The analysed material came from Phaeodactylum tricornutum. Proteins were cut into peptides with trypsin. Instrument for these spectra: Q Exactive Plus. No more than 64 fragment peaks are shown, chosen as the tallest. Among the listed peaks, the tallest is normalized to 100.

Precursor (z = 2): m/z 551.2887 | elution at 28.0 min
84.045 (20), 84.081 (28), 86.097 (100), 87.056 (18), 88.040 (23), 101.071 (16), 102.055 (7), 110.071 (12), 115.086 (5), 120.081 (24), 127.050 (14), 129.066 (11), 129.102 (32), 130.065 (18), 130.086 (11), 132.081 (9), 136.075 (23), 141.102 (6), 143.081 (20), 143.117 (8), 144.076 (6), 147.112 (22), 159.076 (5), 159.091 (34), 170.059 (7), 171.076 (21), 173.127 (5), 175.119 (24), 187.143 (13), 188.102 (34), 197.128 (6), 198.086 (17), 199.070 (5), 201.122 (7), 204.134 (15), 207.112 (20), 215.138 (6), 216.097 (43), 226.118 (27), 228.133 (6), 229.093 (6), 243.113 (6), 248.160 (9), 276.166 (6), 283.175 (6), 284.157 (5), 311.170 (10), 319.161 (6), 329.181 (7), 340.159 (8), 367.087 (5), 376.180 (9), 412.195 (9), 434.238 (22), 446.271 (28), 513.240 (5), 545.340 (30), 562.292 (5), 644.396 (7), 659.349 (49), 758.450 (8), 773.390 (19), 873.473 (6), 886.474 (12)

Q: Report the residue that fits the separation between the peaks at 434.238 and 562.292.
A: With a residue mass of 128.059, glutamine (Q) matches the gap of 128.054.

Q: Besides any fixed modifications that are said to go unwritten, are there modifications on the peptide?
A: None.

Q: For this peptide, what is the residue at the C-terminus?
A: K, that is, lysine.

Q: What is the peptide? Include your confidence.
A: NTLNPQWTK, near certain, 99%

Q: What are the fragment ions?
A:
* 86.097 = imm(L/I)
* 659.349 = y5
* 216.097 = b2
* 188.102 = a2
* 159.091 = imm(W)
* 129.102 = y1-H2O
* 84.081 = imm(K-NH3)
* 226.118 = PQ internal
* 434.238 = y3
* 147.112 = y1
* 84.045 = imm(Q-NH3)
* 773.390 = y6
* 87.056 = a1
* 198.086 = b2-H2O
* 101.071 = imm(Q)
* 187.143 = TL-CO internal
* 886.474 = y7
* 130.086 = y1-NH3
* 311.170 = b3-H2O
* 412.195 = PQW internal
* 248.160 = y2
* 340.159 = NPQ internal
* 329.181 = b3
* 197.128 = TL-H2O internal
* 215.138 = TL internal
* 228.133 = LN internal
* 199.070 = b2-NH3
* 513.240 = PQWT internal
* 562.292 = y4

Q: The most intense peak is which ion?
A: m/z 86.097: imm(L/I), the immonium ion of leucine or isoleucine.

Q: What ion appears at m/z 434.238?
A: The peak at m/z 434.238 is y3: the last 3 residues (WTK), charge 1+.

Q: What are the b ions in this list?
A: b2 and b3.